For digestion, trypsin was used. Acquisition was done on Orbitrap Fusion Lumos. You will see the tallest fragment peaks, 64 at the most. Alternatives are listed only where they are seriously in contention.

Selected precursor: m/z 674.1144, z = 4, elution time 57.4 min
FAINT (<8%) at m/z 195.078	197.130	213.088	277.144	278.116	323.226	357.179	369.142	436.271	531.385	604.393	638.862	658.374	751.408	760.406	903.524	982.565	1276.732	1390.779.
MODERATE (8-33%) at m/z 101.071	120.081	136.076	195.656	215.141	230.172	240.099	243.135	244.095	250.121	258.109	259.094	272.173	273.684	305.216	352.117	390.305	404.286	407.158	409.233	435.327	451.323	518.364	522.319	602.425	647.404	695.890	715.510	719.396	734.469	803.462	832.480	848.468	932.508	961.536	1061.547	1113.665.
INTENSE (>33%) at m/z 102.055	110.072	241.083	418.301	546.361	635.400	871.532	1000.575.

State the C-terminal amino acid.
Proline (P)

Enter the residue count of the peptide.
Its length is 19 residues.

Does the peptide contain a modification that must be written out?
Yes, it has a TMTpro tag on the N-terminus.

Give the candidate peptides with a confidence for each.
{"[TMTpro]-LQEQEELENYIEHVLLHRP": "99%"}

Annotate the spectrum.
418.30 (b1) | 546.36 (b2) | 102.06 (immonium E) | 1000.58 (y8) | 871.53 (y7) | 635.40 (y5) | 110.07 (immonium H) | 241.08 (int. EE-H2O) | 101.07 (immonium Q) | 305.22 (whole tag) | 734.47 (y6) | 390.31 (a1) | 136.08 (immonium Y) | 522.32 (y4) | 240.10 (int. QE-H2O) | 1113.67 (y9) | 409.23 (y3) | 244.10 (int. EN) | 803.46 (b4) | 243.14 (int. EL) | 215.14 (int. EL-CO) | 272.17 (y2) | 258.11 (int. QE) | 250.12 (int. NY-CO) | 695.89 (y11^2) | 647.40 (a3) | 518.36 (a2) | 407.16 (int. ENY) | 259.09 (int. EE) | 1061.55 (b6) | 932.51 (b5) | 638.86 (y10^2) | 658.37 (b3-NH3) | 1390.78 (y11) | 436.27 (y7^2) | 1276.73 (y10) | 760.41 (y12^2) | 357.18 (int. LEN) | 751.41 (y12-H2O^2) | 982.57 (y8-H2O) | 278.12 (int. NY)

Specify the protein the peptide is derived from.
Neurosecretory protein VGF (Vgf, Q0VGU4), residues 599 to 617.

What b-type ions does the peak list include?
b1, b2, b4, b5 and b6.

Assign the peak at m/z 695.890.
It is y11^2 at m/z 695.890: the last 11 residues (NYIEHVLLHRP), charge 2+.